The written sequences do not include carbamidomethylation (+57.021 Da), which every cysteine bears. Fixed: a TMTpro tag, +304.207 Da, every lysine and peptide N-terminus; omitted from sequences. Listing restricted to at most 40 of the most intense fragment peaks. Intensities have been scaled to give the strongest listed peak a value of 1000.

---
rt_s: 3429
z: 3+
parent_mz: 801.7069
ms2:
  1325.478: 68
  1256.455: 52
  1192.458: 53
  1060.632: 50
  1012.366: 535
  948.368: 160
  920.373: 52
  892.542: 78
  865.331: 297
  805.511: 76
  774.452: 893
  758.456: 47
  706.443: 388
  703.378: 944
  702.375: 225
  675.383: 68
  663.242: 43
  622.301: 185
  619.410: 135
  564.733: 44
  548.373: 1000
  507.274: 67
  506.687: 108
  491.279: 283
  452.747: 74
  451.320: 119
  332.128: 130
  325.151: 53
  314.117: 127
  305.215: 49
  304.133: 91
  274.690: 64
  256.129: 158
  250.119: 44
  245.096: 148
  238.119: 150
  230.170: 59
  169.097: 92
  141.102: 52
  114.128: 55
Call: SDDY(+79.97)M(+15.99)PM(+15.99)SPASVSAPK
P(correct): 99%
Calculated monoisotopic mass: 2402.1032 Da
Bonds covered: 12 of 15
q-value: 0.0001
From protein: Insulin receptor substrate 2 (IRS2, Q9Y4H2)
Protein positions: 672-687
Taxon: Homo sapiens
Stretches of unproven order: S1-D2, P6-M7, P9-A10
Ion assignments: 141.102: PA-CO internal, 169.097: PA internal, 238.119: SPA-H2O internal, 245.096: M(+15.99)P internal, 256.129: SPA internal, 274.690: y2^2, 305.215: whole tag, 314.117: PM(+15.99)S-H2O internal, 332.128: PM(+15.99)S internal, 451.320: y1, 507.274: b2, 548.373: y2, 619.410: y3, 622.301: b3, 706.443: y4, 805.511: y5, 865.331: b4, 892.542: y6, 948.368: b5-CH4SO, 1012.366: b5, 1060.632: y8, 1192.458: b7-CH4SO, 1256.455: b7, 1325.478: b8-H2O

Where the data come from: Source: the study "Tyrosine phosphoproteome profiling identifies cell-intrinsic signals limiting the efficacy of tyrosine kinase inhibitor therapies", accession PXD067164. Sample origin: Homo sapiens. Experimental condition: material: cultured cancer cells; medium: RPMI-1640 with 10% FBS; extract: phosphotyrosine peptide immunoprecipitation then Fe-NTA enrichment. Proteolysis was carried out with trypsin. Data were collected with HCD fragmentation on Orbitrap Exploris 480.